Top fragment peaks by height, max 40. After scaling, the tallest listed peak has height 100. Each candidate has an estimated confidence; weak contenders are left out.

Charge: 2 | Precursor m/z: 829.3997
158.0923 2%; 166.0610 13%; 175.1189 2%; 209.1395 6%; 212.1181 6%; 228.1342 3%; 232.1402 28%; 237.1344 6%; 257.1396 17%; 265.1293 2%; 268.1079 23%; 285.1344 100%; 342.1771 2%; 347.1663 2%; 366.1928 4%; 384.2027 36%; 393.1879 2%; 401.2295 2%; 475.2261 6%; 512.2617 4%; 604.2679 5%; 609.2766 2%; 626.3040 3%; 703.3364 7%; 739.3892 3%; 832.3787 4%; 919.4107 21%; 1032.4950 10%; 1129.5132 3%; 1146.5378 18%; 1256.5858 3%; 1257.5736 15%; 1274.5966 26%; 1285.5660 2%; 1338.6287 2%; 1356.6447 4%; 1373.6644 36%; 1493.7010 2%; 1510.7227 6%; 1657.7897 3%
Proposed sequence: FHVQNLSQ[Deamidated]VEQDGR
Reliability: 99%
Elemental formula: C70H108N22O25; Error: -0.5 ppm; Matched intensity: 88%; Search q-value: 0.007
Fragment ions: y1-NH3 = 158.0923; y1 = 175.1189; int(HV-CO) = 209.1395; int(VQ) = 228.1342; y2 = 232.1402; int(HV) = 237.1344; a2 = 257.1396; b2 = 285.1344; int(VQN) = 342.1771; y3 = 347.1663; b3-H2O = 366.1928; b3 = 384.2027; y4 = 475.2261; b4 = 512.2617; y5 = 604.2679; b5-NH3 = 609.2766; b5 = 626.3040; y6 = 703.3364; b6 = 739.3892; y7 = 832.3787; y8 = 919.4107; y9 = 1032.4950; y10-NH3 = 1129.5132; y10 = 1146.5378; y11-H2O = 1256.5858; y11-NH3 = 1257.5736; y11 = 1274.5966; y12-NH3 = 1356.6447; y12 = 1373.6644; y13-NH3 = 1493.7010; y13 = 1510.7227; precursor = 1657.7897

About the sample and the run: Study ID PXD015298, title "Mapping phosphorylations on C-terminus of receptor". The study maps phosphorylation sites on the C-terminal tail of the engineered receptor β2V2R, a GPCR in complex with beta-arrestin, produced in insect cells. Gel bands of the receptor were digested and analysed to find the phosphorylation states of C-terminal peptides. In-gel trypsin digestion of the receptor–arrestin complex; peptides analysed on a Q Exactive HF in positive mode by DDA and by PRM targeting two C-terminal peptides in unphosphorylated and 1–4 phosphorylated forms. The sample: organism: Spodoptera frugiperda; extract: in-gel tryptic digest. The proteins underwent trypsin digestion. The peptides were measured on Q Exactive HF. Charge deconvolution was applied to those fragments whose charge was readable.